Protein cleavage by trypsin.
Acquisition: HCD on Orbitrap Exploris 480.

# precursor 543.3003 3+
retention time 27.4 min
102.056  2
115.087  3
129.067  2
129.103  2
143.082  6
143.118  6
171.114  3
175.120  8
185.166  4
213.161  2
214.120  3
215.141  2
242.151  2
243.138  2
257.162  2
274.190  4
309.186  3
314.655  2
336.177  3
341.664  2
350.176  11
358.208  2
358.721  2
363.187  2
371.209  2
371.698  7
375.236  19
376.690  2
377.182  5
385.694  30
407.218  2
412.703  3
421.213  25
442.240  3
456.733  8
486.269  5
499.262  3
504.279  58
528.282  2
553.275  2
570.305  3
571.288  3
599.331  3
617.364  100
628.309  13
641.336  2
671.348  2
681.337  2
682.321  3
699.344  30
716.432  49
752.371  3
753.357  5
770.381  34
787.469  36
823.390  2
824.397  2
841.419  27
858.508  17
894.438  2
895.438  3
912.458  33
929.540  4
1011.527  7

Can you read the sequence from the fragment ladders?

The precursor's neutral mass is 1626.879 Da, given m/z 543.3003 and charge 3+.

Beginning at water plus a proton (19.018), read the y ions from the C-terminus:
y1 175.120: +156.102 = R
y2 274.190: +99.070 = V
y3 375.236: +101.046 = T
y4 504.279: +129.043 = E
y5 617.364: +113.085 = L/I
y6 716.432: +99.068 = V
y7 787.469: +71.037 = A
y8 858.508: +71.039 = A
y9 929.540: +71.032 = A
Between the last y ion and the whole peptide (MH+): 698.35 = a gap (residues unknown)

Reading the b ions from the N-terminus, with a proton (1.007) as the start:
b(n) 129.067: +128.060 = a gap consistent with Q, or A + G
b(n) 371.209: +242.142 = a gap consistent with E + L/I, or K + N
b(n) 499.262: +128.053 = a gap consistent with Q, or A + G
b(n) 628.309: +129.047 = E
b(n) 699.344: +71.035 = A
b(n) 770.381: +71.037 = A
b(n) 841.419: +71.038 = A
b(n) 912.458: +71.039 = A
b(n) 1011.527: +99.069 = V

Sequence with mass gaps: (128.060 Da)(242.142 Da)(128.053 Da)EAAAAVLETVR. L is written for L/I.

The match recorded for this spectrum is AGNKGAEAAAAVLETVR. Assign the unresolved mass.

128.060: AG, 128.059 by calculation
242.142: NK, 242.138 by calculation
128.053: GA, 128.059 by calculation
Calculated mass 1626.869 Da; observed 1626.879 Da.

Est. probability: 99%
Peak labels:
617.364	y5
504.279	y4
716.432	y6
787.469	y7
770.381	b9
912.458	b11
385.694	b9^2+
699.344	b8
841.419	b10
421.213	b10^2+
375.236	y3
858.508	y8
628.309	b7
350.176	b8^2+
456.733	b11^2+
175.120	y1
1011.527	b12
143.082	AA internal
143.118	AV-CO internal
377.182	b9-NH3^2+
753.357	b9-NH3
486.269	y4-H2O
185.166	VL-CO internal
929.540	y9
274.190	y2
412.703	b10-NH3^2+
309.186	y5^2+
115.087	AA-CO internal
499.262	b6
171.114	AV internal
682.321	b8-NH3
752.371	b9-H2O
214.120	AAA internal
895.438	b11-NH3
358.721	y6^2+
213.161	VL internal
102.056	imm(E)
314.655	b7^2+
257.162	y2-NH3
681.337	b8-H2O
376.690	b9-H2O^2+
341.664	b8-NH3^2+
894.438	b11-H2O
358.208	y3-NH3
371.209	b4
129.067	b2
824.397	b10-NH3
671.348	a8
242.151	AAV internal